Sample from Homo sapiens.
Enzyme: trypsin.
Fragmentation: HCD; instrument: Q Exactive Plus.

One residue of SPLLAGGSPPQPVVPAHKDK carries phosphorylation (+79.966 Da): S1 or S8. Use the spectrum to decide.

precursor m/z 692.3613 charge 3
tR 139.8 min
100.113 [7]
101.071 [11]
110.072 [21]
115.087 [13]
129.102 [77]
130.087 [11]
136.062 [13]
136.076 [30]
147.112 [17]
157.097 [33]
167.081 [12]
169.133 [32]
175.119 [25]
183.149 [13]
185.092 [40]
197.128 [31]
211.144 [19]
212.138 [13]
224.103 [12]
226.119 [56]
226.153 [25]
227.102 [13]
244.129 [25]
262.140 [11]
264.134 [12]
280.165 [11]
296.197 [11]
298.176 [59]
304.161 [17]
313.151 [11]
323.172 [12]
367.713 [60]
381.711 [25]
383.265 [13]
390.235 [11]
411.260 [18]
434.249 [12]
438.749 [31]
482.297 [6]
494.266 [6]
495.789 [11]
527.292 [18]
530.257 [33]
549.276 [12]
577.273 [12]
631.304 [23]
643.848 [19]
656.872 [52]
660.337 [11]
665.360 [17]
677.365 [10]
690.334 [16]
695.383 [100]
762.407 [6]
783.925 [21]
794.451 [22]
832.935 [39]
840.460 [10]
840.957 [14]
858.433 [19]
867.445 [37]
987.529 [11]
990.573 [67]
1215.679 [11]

The answer is S8, corresponding to SPLLAGGS(+79.97)PPQPVVPAHKDK. b2 at 185.092, b3 at 298.176 and b4 at 411.260 can be matched with the modification on S8, but not with it on S1.

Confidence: 99%
Annotated peaks: 101.071 Imm-Q, 110.072 Imm-H, 129.102 y1-H2O, 130.087 y1-NH3, 147.112 y1, 157.097 a2, 167.081 b2-H2O, 169.133 internal PV-CO, 183.149 internal PL-CO, 185.092 b2, 197.128 internal PV, 211.144 internal PL, 226.119 internal PQ, 244.129 y2-H2O, 262.140 y2, 280.165 b3-H2O, 296.197 internal PVV, 298.176 b3, 323.172 internal PPQ, 383.265 a4, 390.235 y3, 411.260 b4, 434.249 internal PAHK, 438.749 y8-NH3++, 482.297 b5, 495.789 y9++, 527.292 y4, 549.276 internal PAHKD, 656.872 y12++, 665.360 b8-H3PO4, 695.383 y6, 762.407 b9-H3PO4, 783.925 y16-H3PO4++, 794.451 y7, 840.460 y17-H3PO4++, 840.957 y17-H3PO4++ 13C, 987.529 b11-H3PO4, 990.573 y9, 1215.679 y11